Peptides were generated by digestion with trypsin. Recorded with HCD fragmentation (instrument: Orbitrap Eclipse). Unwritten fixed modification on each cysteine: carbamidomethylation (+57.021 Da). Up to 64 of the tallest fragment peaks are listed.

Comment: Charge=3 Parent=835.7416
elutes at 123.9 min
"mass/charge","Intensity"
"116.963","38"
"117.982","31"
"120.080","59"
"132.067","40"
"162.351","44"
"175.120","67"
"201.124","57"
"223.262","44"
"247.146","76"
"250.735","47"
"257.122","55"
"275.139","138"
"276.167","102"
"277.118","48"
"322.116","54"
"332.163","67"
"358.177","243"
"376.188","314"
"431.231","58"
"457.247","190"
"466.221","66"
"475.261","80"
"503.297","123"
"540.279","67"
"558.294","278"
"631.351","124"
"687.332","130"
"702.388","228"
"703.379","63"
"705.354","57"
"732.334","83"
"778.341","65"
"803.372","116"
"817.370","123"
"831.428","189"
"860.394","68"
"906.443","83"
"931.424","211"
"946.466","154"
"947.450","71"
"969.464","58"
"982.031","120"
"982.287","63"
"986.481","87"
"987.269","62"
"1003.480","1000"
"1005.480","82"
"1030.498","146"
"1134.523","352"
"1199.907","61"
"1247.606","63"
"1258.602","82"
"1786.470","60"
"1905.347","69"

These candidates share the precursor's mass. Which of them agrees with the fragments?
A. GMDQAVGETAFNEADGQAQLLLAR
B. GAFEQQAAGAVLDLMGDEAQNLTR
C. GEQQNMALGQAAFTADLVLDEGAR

Answer: B
How many b and y ions does each candidate match? 1 for A, 16 for B and 1 for C.

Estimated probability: 99%
Annotated peaks: [(120.080, "Imm-F"), (175.120, "y1"), (276.167, "y2"), (277.118, "int FE"), (503.297, "y4"), (631.351, "y5"), (702.388, "y6"), (732.334, "b7"), (803.372, "b8"), (831.428, "y7"), (860.394, "b9"), (931.424, "b10"), (946.466, "y8"), (1003.480, "y9"), (1030.498, "b11"), (1134.523, "y10"), (1247.606, "y11"), (1258.602, "b13")]